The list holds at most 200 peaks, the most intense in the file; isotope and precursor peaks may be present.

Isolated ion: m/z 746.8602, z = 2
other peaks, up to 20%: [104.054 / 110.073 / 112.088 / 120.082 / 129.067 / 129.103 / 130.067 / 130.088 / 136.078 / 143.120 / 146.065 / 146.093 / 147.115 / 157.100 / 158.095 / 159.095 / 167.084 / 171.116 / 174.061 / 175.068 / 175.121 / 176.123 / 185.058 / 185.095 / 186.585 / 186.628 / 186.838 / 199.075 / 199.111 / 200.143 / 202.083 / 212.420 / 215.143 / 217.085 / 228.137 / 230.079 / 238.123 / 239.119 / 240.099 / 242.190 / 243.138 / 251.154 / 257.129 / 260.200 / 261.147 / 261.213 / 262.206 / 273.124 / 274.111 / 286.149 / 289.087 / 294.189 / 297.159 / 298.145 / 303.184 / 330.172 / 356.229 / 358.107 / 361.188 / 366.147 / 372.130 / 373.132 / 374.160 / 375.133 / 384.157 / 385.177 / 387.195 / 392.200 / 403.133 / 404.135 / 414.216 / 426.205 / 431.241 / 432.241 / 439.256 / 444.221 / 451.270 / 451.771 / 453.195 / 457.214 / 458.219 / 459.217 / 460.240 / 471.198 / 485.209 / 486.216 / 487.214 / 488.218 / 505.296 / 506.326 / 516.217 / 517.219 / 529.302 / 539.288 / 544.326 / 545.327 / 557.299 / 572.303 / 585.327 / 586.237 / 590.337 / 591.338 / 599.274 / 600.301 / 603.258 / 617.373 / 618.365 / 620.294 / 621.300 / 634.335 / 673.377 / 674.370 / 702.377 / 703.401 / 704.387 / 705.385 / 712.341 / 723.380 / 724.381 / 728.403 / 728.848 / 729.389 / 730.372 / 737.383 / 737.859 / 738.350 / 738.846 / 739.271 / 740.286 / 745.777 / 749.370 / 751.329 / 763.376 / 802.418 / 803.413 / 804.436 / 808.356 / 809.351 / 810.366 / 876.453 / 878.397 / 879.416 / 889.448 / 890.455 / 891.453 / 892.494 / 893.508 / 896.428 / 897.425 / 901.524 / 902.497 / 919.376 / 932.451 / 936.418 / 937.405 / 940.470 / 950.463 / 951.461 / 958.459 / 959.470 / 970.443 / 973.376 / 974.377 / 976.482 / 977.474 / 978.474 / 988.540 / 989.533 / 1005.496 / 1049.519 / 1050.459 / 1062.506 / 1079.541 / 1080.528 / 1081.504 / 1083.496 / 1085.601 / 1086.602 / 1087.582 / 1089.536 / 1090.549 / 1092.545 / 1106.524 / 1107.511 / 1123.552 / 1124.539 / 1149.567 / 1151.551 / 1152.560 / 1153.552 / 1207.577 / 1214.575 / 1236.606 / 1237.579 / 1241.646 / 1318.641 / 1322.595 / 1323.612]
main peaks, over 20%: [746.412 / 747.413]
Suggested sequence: GLDTGLQGMC[+57.0215]VGER (prob. 0.99)
Modifications: carbamidomethylation on C10
Monoisotopic mass: 1491.6810 Da
Intensity explained: 10%
Cleavages seen: 9 of 13
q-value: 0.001
Taxon: Homo sapiens
Cleavage: one end was not made by the enzyme
Annotation:
- 104.054: imm(M)
- 112.088: imm(R-NH3)
- 143.120: a2
- 158.095: y1-NH3
- 171.116: b2
- 175.121: y1
- 176.123: y1 M+1
- 330.172: LDT internal
- 361.188: y3
- 387.195: b4
- 426.205: b5-H2O
- 539.288: b6-H2O
- 557.299: b6
- 603.258: y5-NH3
- 620.294: y5
- 621.300: y5 M+1
- 737.859: prec-H2O(2+)
- 738.350: prec-NH3(2+)
- 738.846: prec-NH3(2+) M+1
- 751.329: y6
- 808.356: y7
- 936.418: y8
- 1106.524: y10
- 1207.577: y11
- 1322.595: y12

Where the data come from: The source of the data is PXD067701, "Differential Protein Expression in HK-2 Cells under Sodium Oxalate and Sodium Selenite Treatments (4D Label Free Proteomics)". The biological material was derived from Homo sapiens. Recorded for this sample: strain: HK-2; material: cells; treatment: sodium oxalate. Peptides were generated by digestion with trypsin. Instrument: Q Exactive, HCD.